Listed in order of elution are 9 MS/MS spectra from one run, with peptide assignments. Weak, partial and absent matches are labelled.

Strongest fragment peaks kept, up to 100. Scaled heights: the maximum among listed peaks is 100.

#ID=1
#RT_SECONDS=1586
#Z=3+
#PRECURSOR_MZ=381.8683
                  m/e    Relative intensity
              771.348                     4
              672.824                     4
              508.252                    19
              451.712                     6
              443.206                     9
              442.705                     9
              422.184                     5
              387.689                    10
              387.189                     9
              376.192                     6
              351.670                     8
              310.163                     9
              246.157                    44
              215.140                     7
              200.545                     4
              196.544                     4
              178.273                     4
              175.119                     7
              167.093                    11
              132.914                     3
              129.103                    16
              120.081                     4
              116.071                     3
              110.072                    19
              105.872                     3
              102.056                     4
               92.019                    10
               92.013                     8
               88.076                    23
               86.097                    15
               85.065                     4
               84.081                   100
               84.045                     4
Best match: KIEAH[Carbamidomethyl]FDAR (75%)
Identified fragments:
- imm. K-NH3, 84.081
- y2, 246.157
- imm. H, 110.072
- y4, 508.252
- imm. L/I, 86.097
- y7-H2O++ isotope, 443.206
- y6++, 387.189
- b5-NH3++, 310.163
- y7-H2O++, 442.705
- y5++, 351.670
- y1, 175.119
- p-NH3+++, 376.192
- y7++, 451.712
- imm. F, 120.081
- imm. E-H2O, 84.045
- imm. E, 102.056

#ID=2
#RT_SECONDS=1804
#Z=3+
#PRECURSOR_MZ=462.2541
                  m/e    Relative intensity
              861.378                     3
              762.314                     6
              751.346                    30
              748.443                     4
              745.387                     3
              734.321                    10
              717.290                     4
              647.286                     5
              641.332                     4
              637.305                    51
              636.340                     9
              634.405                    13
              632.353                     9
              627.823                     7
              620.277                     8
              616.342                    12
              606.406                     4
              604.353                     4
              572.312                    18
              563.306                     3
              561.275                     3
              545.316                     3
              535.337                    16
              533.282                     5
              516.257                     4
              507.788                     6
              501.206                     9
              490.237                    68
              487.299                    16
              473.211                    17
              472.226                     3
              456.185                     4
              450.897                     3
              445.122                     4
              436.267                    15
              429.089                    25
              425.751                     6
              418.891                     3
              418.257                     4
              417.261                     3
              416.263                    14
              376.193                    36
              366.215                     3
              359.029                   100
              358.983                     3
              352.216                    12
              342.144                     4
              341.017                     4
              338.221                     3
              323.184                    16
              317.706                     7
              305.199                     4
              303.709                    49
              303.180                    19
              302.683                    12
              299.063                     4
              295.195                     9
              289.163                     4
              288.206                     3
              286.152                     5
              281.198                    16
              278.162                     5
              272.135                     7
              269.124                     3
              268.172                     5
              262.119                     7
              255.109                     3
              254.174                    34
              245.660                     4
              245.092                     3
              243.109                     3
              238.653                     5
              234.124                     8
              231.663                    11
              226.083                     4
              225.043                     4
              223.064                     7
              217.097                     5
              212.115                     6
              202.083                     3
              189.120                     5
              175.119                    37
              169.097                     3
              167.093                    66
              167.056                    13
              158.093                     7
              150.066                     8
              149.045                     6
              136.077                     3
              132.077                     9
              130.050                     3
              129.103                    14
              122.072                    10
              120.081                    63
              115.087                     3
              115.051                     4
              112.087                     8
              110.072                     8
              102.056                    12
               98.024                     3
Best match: [Carbamidomethyl]-HKLVVNFNSNR (45%) / H[Carbamidomethyl]KLVVNFNSNR (25%) / HK[Carbamidomethyl]LVVNFNSNR (5%)
Same sequence; the site is what is uncertain.
Identified fragments (top candidate):
- y4, 490.237
- a1, 167.093
- imm. F, 120.081
- y5, 637.305
- y1, 175.119
- y3, 376.193
- y6, 751.346
- y4-NH3, 473.211
- b2, 323.184
- b4, 535.337
- b3, 436.267
- b5, 634.405
- y6-NH3, 734.321
- imm. H, 110.072
- y5-NH3, 620.277
- internal-NF-CO, 234.124
- imm. R-NH3, 112.087
- internal-NF, 262.119
- y1-NH3, 158.093
- y2-NH3, 272.135
- b5++, 317.706
- b4++, 268.172
- y2, 289.163
- b3-H2O, 418.257
- a5, 606.406
- b6, 748.443
- y4-H2O, 472.226
- b6-NH3++, 366.215
- internal-NS, 202.083

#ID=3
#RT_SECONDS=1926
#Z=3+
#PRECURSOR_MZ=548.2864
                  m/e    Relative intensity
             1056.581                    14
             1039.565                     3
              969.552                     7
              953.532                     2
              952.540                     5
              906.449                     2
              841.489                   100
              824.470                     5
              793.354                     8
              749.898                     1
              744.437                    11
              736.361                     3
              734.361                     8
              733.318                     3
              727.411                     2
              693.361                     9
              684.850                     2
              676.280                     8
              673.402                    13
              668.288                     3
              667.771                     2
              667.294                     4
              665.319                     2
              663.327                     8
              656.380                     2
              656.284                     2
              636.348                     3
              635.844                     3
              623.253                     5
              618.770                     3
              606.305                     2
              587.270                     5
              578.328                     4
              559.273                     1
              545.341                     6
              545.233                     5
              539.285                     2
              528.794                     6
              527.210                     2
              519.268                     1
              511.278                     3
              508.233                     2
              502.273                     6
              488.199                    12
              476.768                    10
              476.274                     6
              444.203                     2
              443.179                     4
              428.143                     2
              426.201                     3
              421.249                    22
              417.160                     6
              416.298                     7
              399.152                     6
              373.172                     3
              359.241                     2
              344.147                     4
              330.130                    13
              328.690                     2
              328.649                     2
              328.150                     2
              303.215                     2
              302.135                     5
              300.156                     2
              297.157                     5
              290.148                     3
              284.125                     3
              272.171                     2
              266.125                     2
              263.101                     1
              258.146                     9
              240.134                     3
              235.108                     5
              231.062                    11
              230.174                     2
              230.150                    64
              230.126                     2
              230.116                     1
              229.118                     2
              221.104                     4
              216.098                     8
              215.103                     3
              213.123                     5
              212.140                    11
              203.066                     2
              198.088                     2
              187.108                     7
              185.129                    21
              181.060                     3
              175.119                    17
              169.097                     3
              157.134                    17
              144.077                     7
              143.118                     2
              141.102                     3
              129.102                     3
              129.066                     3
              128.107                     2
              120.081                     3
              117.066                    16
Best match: [Carbamidomethyl]-SLDDVSQPAQELKR (90%)
Precursor error: +3.1 ppm | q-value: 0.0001
Identified fragments:
- y7, 841.489
- a2, 230.150
- y7++, 421.249
- y1, 175.119
- a1, 117.066
- y9, 1056.581
- internal-DDV, 330.130
- y5, 673.402
- b4, 488.199
- y6, 744.437
- internal-DD, 231.062
- y8-NH3++, 476.768
- y12++, 693.361
- b2, 258.146
- internal-SQ, 216.098
- internal-VS, 187.108
- y3, 416.298
- y8, 969.552
- y9++, 528.794
- internal-DDVS, 417.160
- y8-H2O++, 476.274
- y4, 545.341
- internal-QPA, 297.157
- internal-DVS, 302.135
- y7-NH3, 824.470
- b5, 587.270
- internal-LDD, 344.147
- y10++, 578.328
- b3, 373.172
- internal-DV, 215.103
- internal-DVS-H2O, 284.125
- internal-PAQE, 426.201
- internal-PA, 169.097
- y11++ isotope, 636.348
- b2-H2O, 240.134
- internal-PA-CO, 141.102
- y11++, 635.844
- internal-PAQEL, 539.285
- internal-SQ-H2O, 198.088
- internal-DD-CO, 203.066
- y2, 303.215
- y5-NH3, 656.380
- internal-LD, 229.118
- y5-NH3++, 328.690
- y6-NH3, 727.411
- b6-H2O, 656.284
- a5, 559.273
- y13++, 749.898

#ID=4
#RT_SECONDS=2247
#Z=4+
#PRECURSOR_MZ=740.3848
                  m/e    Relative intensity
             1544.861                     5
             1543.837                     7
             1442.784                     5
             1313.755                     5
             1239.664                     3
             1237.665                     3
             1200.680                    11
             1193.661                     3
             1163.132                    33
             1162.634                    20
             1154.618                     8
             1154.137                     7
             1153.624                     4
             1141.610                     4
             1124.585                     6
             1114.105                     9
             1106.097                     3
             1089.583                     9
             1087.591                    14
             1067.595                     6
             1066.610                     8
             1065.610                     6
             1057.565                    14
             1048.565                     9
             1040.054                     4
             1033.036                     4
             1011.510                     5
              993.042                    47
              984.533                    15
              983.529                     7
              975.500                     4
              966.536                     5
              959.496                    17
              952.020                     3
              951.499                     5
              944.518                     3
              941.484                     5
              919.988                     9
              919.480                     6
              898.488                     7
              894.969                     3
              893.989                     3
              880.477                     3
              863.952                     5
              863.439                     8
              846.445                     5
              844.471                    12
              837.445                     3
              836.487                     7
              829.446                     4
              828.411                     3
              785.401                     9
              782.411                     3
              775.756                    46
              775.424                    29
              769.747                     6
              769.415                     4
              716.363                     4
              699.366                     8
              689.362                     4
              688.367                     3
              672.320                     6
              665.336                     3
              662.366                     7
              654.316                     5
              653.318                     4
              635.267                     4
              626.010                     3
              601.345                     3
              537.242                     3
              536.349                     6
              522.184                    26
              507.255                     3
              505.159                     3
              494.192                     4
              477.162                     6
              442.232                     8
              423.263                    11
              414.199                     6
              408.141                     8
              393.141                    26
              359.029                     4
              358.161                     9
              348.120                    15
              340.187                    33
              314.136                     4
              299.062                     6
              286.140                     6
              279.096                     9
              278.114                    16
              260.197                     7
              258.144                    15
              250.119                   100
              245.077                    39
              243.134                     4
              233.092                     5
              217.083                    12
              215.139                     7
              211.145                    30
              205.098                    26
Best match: [Carbamidomethyl]-GYDEIPLEPTDKTEILKDGNHLYLK (65%)
Identified fragments:
- a2, 250.119
- y17++, 993.042
- y20+++ isotope, 775.756
- internal-DE, 245.077
- internal-EIP, 340.187
- y20++ isotope, 1163.132
- internal-IP, 211.145
- y20+++, 775.424
- b4, 522.184
- b3, 393.141
- y20++, 1162.634
- y8, 959.496
- b2, 278.114
- y17-NH3++, 984.533
- y9, 1087.591
- y18++, 1057.565
- y7, 844.471
- internal-TD, 217.083
- y3, 423.263
- y10, 1200.680
- y19++, 1114.105
- internal-YD, 279.096
- internal-DEI, 358.161
- y18-H2O++, 1048.565
- internal-YDE, 408.141
- internal-PTDK, 442.232
- y2, 260.197
- y14++, 836.487
- y17+++, 662.366
- internal-EI-CO, 215.139
- y13, 1543.837
- internal-PTDKTE, 672.320
- y4, 536.349
- y8-H2O, 941.484
- y11, 1313.755
- y12, 1442.784
- internal-PLEPTD, 653.318
- internal-PTD, 314.136
- b5, 635.267
- y20-H2O++, 1153.624
- internal-EI, 243.134
- a4, 494.192
- y16++, 944.518
- y15++, 893.989

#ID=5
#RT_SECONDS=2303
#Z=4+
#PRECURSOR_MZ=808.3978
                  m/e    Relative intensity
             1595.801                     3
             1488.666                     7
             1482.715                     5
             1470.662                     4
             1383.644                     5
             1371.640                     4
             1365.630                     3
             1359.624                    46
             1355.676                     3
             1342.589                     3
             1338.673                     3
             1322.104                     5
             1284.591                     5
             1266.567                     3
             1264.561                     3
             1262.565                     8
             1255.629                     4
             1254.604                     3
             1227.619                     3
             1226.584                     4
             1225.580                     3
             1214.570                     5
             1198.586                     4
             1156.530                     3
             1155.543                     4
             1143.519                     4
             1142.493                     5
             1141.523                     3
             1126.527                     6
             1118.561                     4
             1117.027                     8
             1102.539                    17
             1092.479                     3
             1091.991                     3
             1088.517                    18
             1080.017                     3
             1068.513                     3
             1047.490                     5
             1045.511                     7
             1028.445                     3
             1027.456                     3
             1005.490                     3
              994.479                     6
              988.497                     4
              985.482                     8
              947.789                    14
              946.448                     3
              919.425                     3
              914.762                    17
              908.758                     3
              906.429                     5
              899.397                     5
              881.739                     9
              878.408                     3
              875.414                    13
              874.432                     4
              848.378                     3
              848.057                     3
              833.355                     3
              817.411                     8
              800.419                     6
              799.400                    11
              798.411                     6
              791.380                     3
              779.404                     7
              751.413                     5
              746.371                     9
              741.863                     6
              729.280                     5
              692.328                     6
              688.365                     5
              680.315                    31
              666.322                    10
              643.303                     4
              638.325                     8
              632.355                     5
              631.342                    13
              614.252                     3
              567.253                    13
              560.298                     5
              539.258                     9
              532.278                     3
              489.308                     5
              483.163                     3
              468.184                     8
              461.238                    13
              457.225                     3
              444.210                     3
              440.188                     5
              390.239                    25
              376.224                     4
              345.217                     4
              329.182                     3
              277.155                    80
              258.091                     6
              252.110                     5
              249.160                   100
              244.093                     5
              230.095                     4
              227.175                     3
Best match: unidentified

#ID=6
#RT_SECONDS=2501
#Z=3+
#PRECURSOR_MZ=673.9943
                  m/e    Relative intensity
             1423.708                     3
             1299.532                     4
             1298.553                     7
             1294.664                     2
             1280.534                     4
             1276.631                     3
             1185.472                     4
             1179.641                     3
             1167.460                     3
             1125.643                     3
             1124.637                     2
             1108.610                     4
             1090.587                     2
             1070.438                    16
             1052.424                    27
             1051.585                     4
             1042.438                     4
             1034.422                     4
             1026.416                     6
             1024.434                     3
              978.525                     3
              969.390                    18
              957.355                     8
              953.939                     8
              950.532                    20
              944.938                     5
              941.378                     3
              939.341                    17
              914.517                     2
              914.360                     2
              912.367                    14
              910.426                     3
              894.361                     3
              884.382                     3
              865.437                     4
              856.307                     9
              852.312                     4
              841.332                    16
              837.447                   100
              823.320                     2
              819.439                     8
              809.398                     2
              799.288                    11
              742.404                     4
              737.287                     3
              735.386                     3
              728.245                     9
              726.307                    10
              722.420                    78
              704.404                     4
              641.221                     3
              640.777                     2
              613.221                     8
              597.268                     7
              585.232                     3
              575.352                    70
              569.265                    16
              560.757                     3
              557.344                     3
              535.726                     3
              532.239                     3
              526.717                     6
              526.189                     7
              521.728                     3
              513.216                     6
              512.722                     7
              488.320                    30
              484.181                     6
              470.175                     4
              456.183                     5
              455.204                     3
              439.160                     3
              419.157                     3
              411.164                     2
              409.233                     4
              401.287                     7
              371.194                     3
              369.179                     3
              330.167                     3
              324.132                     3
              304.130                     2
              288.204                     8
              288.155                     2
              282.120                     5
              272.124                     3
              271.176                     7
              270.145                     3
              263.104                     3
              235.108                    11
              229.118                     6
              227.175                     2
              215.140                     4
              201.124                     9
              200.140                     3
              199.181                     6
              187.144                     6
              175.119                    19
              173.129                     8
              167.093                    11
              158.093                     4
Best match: ISDSH[Carbamidomethyl]EDAGTLDFSSLLR (90%)
Precursor error: +3.2 ppm | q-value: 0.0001
Identified fragments:
- y7, 837.447
- y6, 722.420
- y5, 575.352
- y4, 488.320
- b10-H2O, 1052.424
- y8, 950.532
- y1, 175.119
- b9, 969.390
- b10, 1070.438
- b7, 841.332
- a5, 569.265
- b8, 912.367
- internal-FS, 235.108
- b6, 726.307
- b2, 201.124
- y2, 288.204
- y7-H2O, 819.439
- a2, 173.129
- y17++, 953.939
- y2-NH3, 271.176
- b5, 597.268
- b12, 1298.553
- y3, 401.287
- internal-DSH[Carbamidomethyl]E, 526.189
- internal-TL-CO, 187.144
- b10-H2O++, 526.717
- internal-LL-CO, 199.181
- internal-LD, 229.118
- internal-SDSH[Carbamidomethyl], 484.181
- y17-H2O++, 944.938
- internal-SH[Carbamidomethyl], 282.120
- y10, 1108.610
- internal-TL, 215.140
- y1-NH3, 158.093
- y9, 1051.585
- y6-H2O, 704.404
- b12-H2O, 1280.534
- internal-DF, 263.104
- b8-H2O, 894.361
- y5-H2O, 557.344
- y13, 1423.708
- internal-H[Carbamidomethyl]E, 324.132
- b10++, 535.726
- internal-H[Carbamidomethyl]ED, 439.160
- y16++, 910.426
- internal-TLD, 330.167
- y11, 1179.641
- a8, 884.382
- internal-LL, 227.175
- b12-H2O++, 640.777
- internal-SH[Carbamidomethyl]E, 411.164
- b7-H2O, 823.320
- y14++, 809.398
- a3, 288.155
- y10-H2O, 1090.587
- y12, 1294.664

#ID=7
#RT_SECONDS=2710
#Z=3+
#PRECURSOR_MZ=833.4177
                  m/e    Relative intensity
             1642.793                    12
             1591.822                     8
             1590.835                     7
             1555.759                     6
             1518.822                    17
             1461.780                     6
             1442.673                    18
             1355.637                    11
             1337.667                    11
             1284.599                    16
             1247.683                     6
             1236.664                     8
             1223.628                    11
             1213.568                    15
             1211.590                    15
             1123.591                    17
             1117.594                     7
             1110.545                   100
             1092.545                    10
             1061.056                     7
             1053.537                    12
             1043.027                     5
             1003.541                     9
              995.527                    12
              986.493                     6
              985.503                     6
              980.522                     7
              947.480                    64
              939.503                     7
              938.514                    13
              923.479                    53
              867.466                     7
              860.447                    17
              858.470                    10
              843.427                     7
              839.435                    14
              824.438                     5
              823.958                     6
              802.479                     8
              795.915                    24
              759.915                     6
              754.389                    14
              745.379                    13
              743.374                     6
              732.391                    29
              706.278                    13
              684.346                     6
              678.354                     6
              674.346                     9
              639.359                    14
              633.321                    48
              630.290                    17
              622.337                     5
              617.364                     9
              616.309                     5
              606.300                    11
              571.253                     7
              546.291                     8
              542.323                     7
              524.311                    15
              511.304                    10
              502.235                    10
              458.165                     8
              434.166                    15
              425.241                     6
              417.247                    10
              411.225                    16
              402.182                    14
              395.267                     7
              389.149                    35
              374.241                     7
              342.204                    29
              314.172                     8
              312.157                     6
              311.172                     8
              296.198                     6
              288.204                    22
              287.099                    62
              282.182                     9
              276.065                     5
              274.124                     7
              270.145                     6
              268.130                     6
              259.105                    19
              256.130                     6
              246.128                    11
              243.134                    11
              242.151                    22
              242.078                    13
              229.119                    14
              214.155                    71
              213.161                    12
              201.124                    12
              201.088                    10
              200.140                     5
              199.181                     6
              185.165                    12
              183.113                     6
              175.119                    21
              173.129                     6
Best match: [Carbamidomethyl]-ALC[Carbamidomethyl]LDLLSLSAAC[Carbamidomethyl]DALDQHNLK (70%)
Identified fragments:
- a2, 214.155
- internal-C[Carbamidomethyl]LD, 389.149
- internal-LDL, 342.204
- b2, 242.151
- y13, 1442.673
- b5, 630.290
- y11, 1284.599
- y10, 1213.568
- y5, 639.359
- y6, 754.389
- b3, 402.182
- y8, 938.514
- y15, 1642.793
- y9, 1053.537
- y12, 1355.637
- internal-LC[Carbamidomethyl]LD, 502.235
- y4, 511.304
- y7, 867.466
- y3, 374.241
- b6, 743.374
- y14, 1555.759
- y5-NH3, 622.337

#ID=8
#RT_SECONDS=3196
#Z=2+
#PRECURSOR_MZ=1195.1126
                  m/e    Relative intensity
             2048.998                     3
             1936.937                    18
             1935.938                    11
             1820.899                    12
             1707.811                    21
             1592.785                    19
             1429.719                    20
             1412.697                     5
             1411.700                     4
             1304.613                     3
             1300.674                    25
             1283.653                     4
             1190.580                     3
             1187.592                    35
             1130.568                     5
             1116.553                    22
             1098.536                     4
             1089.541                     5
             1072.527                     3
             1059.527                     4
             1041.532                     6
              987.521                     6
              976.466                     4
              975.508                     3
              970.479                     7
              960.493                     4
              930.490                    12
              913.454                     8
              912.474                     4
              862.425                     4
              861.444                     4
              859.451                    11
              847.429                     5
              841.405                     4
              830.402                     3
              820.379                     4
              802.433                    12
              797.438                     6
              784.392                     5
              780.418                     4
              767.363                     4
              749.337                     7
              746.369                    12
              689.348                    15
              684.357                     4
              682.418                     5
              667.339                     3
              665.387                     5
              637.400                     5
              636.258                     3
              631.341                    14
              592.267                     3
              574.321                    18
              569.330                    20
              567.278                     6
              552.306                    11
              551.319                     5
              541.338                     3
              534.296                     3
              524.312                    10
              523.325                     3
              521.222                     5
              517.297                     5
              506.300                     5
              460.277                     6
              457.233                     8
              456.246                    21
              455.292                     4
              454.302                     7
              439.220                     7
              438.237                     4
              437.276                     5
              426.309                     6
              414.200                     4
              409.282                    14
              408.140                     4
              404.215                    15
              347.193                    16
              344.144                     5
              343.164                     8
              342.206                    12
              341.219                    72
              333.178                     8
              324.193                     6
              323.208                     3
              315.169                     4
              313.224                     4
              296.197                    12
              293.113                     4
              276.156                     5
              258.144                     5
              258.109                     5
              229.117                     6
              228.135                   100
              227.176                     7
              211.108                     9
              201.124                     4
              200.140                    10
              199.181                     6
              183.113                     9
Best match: LNLLDLDYELAE[Carbamidomethyl]QLDNIAEK (65%)
Identified fragments:
- b2, 228.135
- b3, 341.219
- y10, 1187.592
- y11, 1300.674
- y9, 1116.553
- y14, 1707.811
- internal-NLLD, 456.246
- b5, 569.330
- y12, 1429.719
- y13, 1592.785
- y16 isotope, 1936.937
- y5, 574.321
- y3, 347.193
- y6, 689.348
- internal-LLD, 342.206
- y8, 930.490
- y15, 1820.899
- y7, 802.433
- b5-NH3, 552.306
- y16, 1935.938
- a2, 200.140
- b2-NH3, 211.108
- internal-LDN, 343.164
- internal-LDLD, 457.233
- b4, 454.302
- internal-LL, 227.176
- y4, 460.277
- internal-LD, 229.117
- b7, 797.438
- a4, 426.309
- internal-LL-CO, 199.181
- b3-NH3, 324.193
- b9, 1089.541
- y2-H2O, 258.144
- b5-H2O, 551.319
- internal-AE[Carbamidomethyl], 258.109
- y12-NH3, 1412.697
- y2, 276.156
- b6-NH3, 665.387
- internal-DLD, 344.144
- b6, 682.418
- internal-LDYE, 521.222
- b4-NH3, 437.276
- internal-DYE, 408.140
- internal-LD-CO, 201.124
- y12-H2O, 1411.700
- a3, 313.224
- y11-NH3, 1283.653
- y8-H2O, 912.474
- y9-H2O, 1098.536
- internal-DNIA, 414.200
- b7-NH3, 780.418
- internal-YE, 293.113
- b3-H2O, 323.208
- y17, 2048.998
- b9-NH3, 1072.527
- a5, 541.338

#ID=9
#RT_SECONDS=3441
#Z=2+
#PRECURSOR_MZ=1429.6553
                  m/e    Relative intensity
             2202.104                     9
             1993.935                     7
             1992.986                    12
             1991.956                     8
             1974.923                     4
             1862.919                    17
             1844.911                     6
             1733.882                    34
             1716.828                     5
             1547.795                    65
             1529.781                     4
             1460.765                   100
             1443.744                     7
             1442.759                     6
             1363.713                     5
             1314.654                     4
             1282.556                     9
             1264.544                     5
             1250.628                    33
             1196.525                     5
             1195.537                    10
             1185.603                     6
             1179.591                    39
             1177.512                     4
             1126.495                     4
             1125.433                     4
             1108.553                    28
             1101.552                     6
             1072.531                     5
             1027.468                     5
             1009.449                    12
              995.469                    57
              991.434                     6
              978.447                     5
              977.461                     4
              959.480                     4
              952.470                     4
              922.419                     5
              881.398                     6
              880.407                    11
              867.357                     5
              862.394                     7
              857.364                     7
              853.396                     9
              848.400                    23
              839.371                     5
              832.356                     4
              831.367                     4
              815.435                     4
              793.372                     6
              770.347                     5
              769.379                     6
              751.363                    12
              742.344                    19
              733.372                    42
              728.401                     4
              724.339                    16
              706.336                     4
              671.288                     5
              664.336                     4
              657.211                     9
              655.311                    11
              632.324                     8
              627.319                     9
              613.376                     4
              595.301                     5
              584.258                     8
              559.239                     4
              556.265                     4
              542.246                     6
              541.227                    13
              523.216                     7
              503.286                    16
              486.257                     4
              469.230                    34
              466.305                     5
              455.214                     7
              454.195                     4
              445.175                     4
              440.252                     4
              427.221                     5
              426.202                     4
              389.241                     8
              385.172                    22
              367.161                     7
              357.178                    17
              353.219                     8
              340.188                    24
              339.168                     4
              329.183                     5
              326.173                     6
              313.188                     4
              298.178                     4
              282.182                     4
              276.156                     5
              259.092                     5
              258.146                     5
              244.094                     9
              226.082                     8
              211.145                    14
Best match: SSSLS[Phospho]DPLEEWSPIAAIFDTENLEK (55%) / SSS[Phospho]LSDPLEEWSPIAAIFDTENLEK (25%) / SS[Phospho]SLSDPLEEWSPIAAIFDTENLEK (10%) / S[Phospho]SSLSDPLEEWSPIAAIFDTENLEK (5%)
Same sequence; the site is what is uncertain.
Identified fragments (top candidate):
- y13, 1460.765
- y14, 1547.795
- y8, 995.469
- y6, 733.372
- y10, 1179.591
- internal-PLEE, 469.230
- y15, 1733.882
- y11, 1250.628
- y9, 1108.553
- internal-PLE, 340.188
- y7, 848.400
- internal-PLEEWS, 742.344
- b4-H2O, 357.178
- y16, 1862.919
- y4, 503.286
- internal-PL, 211.145
- internal-PLEEW, 655.311
- y19, 2202.104
- b3-H2O, 244.094
- b6, 657.211
- internal-PIAA, 353.219
- y5, 632.324
- y17, 1991.956
- y3, 389.241
- internal-DPLE, 455.214
- y13-NH3, 1443.744
- internal-DPL, 326.173
- y16-H2O, 1844.911
- y13-H2O, 1442.759
- b8-H3PO4, 769.379
- y19++, 1101.552
- b8, 867.357
- y2, 276.156
- internal-PIAAI, 466.305
- y8-NH3, 978.447
- y12, 1363.713
- b10-H3PO4, 1027.468
- internal-EE, 259.092
- y2-H2O, 258.146
- internal-PIA, 282.182
- y7-NH3, 831.367
- b10, 1125.433
- y4-NH3, 486.257
- y14-H2O, 1529.781
- y17-NH3, 1974.923
- y8-H2O, 977.461
- internal-SPI, 298.178
- internal-EEW, 445.175
- b6-H3PO4, 559.239

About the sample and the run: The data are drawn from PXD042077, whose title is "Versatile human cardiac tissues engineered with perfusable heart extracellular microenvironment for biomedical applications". Sample: Sus scrofa domesticus. Sample conditions: material: decellularized heart extracellular matrix hydrogel. The digestion used trypsin. Acquisition: HCD on Q Exactive HF.